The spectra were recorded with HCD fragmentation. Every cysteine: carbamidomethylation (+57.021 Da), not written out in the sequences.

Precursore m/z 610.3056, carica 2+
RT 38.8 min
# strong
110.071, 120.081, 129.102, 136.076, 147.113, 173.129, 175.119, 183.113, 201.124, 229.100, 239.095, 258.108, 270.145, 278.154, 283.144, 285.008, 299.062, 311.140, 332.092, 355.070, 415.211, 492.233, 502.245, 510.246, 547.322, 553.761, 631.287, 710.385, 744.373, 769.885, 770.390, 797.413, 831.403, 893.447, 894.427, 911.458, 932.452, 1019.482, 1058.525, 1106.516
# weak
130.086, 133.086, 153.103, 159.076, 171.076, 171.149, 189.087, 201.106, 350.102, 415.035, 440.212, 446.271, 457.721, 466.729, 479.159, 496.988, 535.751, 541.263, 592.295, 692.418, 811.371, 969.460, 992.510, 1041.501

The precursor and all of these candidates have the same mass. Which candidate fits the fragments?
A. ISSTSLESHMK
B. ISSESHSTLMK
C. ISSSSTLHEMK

Option A: ISSTSLESHMK. Count of matched b and y ions: 14 for A, 9 for B and 9 for C.

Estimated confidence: 0.99
Ion assignments: 147.113 = y1; 278.154 = y2; 415.211 = y3; 502.245 = y4; 631.287 = y5; 744.373 = y6; 831.403 = y7; 932.452 = y8; 466.729 = y8(2+); 1019.482 = y9; 510.246 = y9(2+); 1106.516 = y10; 553.761 = y10(2+); 201.124 = b2; 129.102 = y1-H2O; 130.086 = y1-NH3; 457.721 = y8-H2O(2+); 183.113 = b2-H2O; 270.145 = b3-H2O; 173.129 = a2; 110.071 = Imm-H